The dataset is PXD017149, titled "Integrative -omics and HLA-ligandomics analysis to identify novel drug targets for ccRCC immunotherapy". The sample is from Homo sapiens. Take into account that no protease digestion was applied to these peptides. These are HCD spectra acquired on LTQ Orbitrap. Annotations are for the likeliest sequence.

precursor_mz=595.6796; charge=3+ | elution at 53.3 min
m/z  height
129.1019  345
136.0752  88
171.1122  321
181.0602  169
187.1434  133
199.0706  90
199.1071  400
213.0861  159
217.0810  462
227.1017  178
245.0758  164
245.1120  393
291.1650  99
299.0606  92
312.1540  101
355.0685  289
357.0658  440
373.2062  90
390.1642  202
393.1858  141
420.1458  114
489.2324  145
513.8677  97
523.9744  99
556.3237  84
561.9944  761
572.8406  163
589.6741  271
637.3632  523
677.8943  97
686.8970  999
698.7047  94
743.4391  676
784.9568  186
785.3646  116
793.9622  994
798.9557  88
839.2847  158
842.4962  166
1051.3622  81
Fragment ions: 291.17 (y3 +GSK); 572.84 (y11^2); 637.36 (y12^2 +E); 686.90 (y13^2 +V); 743.44 (y14^2 +L); 793.96 (y15^2 +T); 842.50 (y16^2 +P); 561.99 (y16^3); 199.11 (b2 +TP); 129.10 (y1-H2O); 373.21 (y4-NH3); 677.89 (y13-H2O^2); 784.96 (y15-H2O^2); 171.11 (a2); 589.67 (p-H2O^3)
First choice: TPTLVEVSRNLGKVGSK
Certainty: 90%
Alternatives: none
Monoisotopic mass: 1784.0156 Da; Precursor mass error: +0.8 ppm; Explained intensity: 59%; Backbone bonds with an ion: 7 of 16; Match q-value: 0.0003; Protein match: Albumin (ALB, P02768); Location: 444-460; Neutral mass: 1784.017 Da; Order taken from the database: V7-V14, G15-K17